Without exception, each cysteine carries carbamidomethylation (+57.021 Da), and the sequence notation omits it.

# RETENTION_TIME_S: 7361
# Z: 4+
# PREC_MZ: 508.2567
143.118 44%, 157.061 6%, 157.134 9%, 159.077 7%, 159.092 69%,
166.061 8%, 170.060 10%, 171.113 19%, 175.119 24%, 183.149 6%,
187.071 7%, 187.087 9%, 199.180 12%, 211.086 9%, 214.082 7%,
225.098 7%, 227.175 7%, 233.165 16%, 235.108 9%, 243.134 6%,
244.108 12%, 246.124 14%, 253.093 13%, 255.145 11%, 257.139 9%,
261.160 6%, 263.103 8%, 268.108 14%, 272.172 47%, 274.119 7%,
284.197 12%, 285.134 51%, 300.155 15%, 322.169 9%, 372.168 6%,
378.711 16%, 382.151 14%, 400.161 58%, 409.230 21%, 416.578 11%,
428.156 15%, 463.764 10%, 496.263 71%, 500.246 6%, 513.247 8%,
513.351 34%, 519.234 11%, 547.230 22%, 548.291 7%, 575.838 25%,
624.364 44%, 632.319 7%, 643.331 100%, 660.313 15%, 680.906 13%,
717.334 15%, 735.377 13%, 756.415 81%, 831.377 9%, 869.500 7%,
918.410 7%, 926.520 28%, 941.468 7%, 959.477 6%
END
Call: FHDFLGNSWGILFSHPR, probability 99%
PTMs: none
Molecular formula: C97H132N26O23
Monoisotopic mass: 2028.9959 Da
Precursor mass error: +0.9 ppm
Intensity explained: 75%
Backbone bonds with an ion: 15 of 16
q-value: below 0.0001
Precursor neutral mass: 2028.998 Da
Order not shown by the fragments: F1-H2
Assignments:
* 175.119 = y1
* 272.172 = y2
* 409.230 = y3
* 496.263 = y4
* 643.331 = y5
* 322.169 = y5^2+
* 756.415 = y6
* 378.711 = y6^2+
* 869.500 = y7
* 926.520 = y8
* 463.764 = y8^2+
* 285.134 = b2
* 400.161 = b3
* 547.230 = b4
* 274.119 = b4^2+
* 660.313 = b5
* 717.334 = b6
* 831.377 = b7
* 918.410 = b8
* 255.145 = y2-NH3
* 548.291 = y9-NH3^2+
* 382.151 = b3-H2O
* 257.139 = a2
* 372.168 = a3
* 519.234 = a4
* 632.319 = a5
* 143.118 = int LG-CO
* 171.113 = int LG
* 199.180 = int IL-CO
* 225.098 = int SH
* 227.175 = int IL
* 233.165 = int FL-CO
* 235.108 = int FS
* 244.108 = int WG
* 253.093 = int HD
* 261.160 = int FL
* 263.103 = int DF
* 284.197 = int GIL
* 513.247 = int HDFL
* 159.092 = W immonium

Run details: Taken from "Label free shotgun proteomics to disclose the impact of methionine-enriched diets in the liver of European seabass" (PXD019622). The sample was obtained from Dicentrarchus labrax. Conditions of this sample: material: liver; time: 85 days of feeding. Cleavage enzyme: trypsin. The spectra were recorded on Q Exactive.